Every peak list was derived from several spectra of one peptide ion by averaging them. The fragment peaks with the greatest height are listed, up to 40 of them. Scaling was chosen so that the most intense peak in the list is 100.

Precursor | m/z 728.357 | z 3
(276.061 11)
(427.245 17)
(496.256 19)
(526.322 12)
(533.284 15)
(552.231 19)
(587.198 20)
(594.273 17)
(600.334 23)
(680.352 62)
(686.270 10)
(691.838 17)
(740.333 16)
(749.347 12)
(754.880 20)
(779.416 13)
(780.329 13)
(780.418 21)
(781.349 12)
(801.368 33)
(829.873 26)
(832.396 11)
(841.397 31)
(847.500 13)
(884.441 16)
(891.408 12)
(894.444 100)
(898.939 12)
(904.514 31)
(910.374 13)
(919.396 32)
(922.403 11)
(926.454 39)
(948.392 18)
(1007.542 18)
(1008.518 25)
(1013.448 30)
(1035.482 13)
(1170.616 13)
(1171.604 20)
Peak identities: 533.28 [y(5)+] | 680.35 [y(6)+] | 779.42 [y(7)+] | 894.44 [y(8)+] | 1007.54 [y(9)+] | 691.84 [y(12)++] | 749.35 [y(13)++] | 427.25 [b(4)+] | 526.32 [b(5)+] | 801.37 [b(7)+] | 1013.45 [b(9)+] | 740.33 [y(13)-H2O++] | 276.06 [int(C[Carbamidomethyl]D)]
Interpretation: EVVVVC[Carbamidomethyl]DPDYIDVFEGSIK (99%)
Calculated mass: 2182.0504 Da | Bond coverage: 10 of 18

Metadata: The sample was obtained from Zea mays. The experiment used CID for fragmentation.